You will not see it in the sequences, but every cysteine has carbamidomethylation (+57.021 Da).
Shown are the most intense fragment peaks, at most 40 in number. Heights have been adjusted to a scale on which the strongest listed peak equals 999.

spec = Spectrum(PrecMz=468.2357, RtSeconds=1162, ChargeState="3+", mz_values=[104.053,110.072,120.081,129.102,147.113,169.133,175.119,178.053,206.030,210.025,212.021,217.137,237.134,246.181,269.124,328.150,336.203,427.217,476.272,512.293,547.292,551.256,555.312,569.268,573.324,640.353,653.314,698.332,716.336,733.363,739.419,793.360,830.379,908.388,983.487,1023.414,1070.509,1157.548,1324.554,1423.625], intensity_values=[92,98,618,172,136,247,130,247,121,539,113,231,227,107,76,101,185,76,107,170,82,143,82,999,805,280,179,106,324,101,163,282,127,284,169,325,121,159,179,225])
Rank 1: ERPADFNPTEVK - 99%
Molecular formula: C61H95N17O21; Monoisotopic mass: 1401.6888 Da; Explained intensity: 45%; Bond coverage: 6 of 11; Protein's organism: Acanthamoeba castellanii; Stretches of unproven order: E1-D5, T9-E10
Assignments: 147.11 y1, 246.18 y2, 476.27 y4, 573.32 y5, 569.27 b5, 716.34 b6, 830.38 b7, 129.10 y1-H2O, 555.31 y5-H2O, 269.12 b2-NH3, 551.26 b5-H2O, 698.33 b6-H2O, 328.15 internal PTE, 427.22 internal PTEV, 120.08 imm. F

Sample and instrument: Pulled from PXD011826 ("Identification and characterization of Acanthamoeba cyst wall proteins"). This sample is of Acanthamoeba castellanii str. Neff origin. Digestion: trypsin.